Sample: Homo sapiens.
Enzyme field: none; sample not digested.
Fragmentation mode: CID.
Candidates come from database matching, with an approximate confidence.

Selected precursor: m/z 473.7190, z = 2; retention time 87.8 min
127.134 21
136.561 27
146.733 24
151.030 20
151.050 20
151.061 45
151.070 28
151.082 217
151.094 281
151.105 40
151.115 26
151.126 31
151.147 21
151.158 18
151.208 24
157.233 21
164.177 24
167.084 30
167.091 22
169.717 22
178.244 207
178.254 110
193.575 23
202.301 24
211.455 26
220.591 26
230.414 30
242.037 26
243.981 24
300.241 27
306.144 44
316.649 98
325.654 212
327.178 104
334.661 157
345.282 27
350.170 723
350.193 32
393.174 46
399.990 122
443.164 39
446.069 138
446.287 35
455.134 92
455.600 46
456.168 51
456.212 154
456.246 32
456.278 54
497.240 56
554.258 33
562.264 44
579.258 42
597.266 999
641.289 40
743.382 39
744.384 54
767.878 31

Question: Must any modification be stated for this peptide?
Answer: Nope.

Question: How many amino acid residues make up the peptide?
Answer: The peptide is 9 residues long.

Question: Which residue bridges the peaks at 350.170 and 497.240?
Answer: Observed 147.070, residue mass 147.068, matched to phenylalanine (F).

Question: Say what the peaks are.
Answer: 350.170: y3 | 497.240: y4 | 554.258: y5 | 641.289: y6 | 306.144: b3 | 393.174: b4 | 597.266: b6 | 579.258: b6-H2O

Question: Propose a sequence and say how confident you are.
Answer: SAFSGFPSF 99%

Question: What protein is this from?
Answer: DnaJ homolog subfamily B member 6 (DNAJB6, O75190), residues 142 to 150.

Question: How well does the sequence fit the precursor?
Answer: The theoretical value, m/z 473.7189, yields a relative error of +0.2 ppm.